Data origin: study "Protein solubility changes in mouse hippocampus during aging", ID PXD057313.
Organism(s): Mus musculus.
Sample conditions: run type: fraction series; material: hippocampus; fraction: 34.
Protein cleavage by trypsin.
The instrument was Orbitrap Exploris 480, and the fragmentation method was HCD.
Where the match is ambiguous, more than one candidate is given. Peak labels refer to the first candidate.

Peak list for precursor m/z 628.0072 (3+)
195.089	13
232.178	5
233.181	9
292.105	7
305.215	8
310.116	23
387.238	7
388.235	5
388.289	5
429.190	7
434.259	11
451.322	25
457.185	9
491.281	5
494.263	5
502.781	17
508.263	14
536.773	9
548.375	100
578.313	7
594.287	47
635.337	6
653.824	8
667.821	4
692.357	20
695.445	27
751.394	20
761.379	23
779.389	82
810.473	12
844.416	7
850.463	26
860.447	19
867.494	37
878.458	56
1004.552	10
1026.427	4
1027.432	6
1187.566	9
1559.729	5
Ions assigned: y1 (451.322); y2 (548.375); y3 (695.445); y4 (810.473); y5 (867.494); y6 (1004.552); y6 2+ (502.781); b1 (434.259); b2 (491.281); b3 (578.313); b4 (635.337); b5 (692.357); b6 (779.389); b7 (878.458); b8 2+ (508.263); b9 2+ (536.773); b10 (1187.566); b10 2+ (594.287); b11 2+ (667.821); y5-NH3 (850.463); y6-NH3 2+ (494.263); b6-H2O (761.379); b7-H2O (860.447); a6 (751.394); internal HG (195.089); internal HGD (310.116); internal HGDF (457.185); tag ion (305.215)
Candidate: (tmtpro)-EGSGGSVHGDFPK(tmtpro)
Confidence in the match: confident
Mods: a TMTpro tag on the N-terminus and a TMTpro tag on K13
Chemical formula: C70[13C]14H130N18[15N]4O26
Precursor mass error: +6.4 ppm
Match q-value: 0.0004
Protein's organism: Mus musculus
Order not shown by the fragments: none